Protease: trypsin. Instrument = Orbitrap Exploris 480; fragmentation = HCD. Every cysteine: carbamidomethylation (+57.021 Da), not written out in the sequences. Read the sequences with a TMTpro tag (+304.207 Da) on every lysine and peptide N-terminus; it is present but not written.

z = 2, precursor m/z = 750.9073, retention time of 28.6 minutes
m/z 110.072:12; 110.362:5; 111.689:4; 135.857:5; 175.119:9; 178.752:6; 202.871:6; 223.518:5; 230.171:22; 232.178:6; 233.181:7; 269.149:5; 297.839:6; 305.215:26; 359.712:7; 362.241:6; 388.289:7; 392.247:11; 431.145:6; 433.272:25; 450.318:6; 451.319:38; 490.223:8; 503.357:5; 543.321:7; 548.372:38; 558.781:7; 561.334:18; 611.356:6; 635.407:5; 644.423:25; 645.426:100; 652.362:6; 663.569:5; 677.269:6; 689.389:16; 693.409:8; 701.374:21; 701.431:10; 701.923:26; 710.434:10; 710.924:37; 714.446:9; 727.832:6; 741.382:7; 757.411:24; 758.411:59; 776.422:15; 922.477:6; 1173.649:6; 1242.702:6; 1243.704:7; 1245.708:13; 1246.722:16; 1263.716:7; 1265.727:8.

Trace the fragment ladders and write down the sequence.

With m/z 750.9073 and charge 2+, the precursor has a neutral mass of 1499.800 Da.

y ions: C-terminus first, starting mass water plus a proton (19.018):
y1 451.319: +432.301 = K(+304.21)
y2 548.372: +97.053 = P
y3 645.426: +97.054 = P
The gap from the last y ion to the whole peptide (MH+) is 855.38, which corresponds to a stretch that the mass alone does not identify

The b ions, taken from the N-terminus, build up from a proton (1.007):
b1 433.272: +432.265 = Q with the terminal +304.21
b2 561.334: +128.062 = Q
b3 689.389: +128.055 = Q

From b 689.389, y 645.426 and the neutral mass: 167.00 = S(+79.97)

The peptide that matches is QQQS[+79.9663]PPK, with a calculated mass of 1499.799 Da.

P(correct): 0.99
What each peak is: y1 = 451.319 | y2 = 548.372 | y3 = 645.426 | b1 = 433.272 | b2 = 561.334 | b3 = 689.389 | y4-H3PO4 = 714.446 | y5-H2O = 922.477 | b2-H2O = 543.321 | b4-H3PO4 = 758.411 | parent-H3PO4 2+ = 701.923 | tag ion = 305.215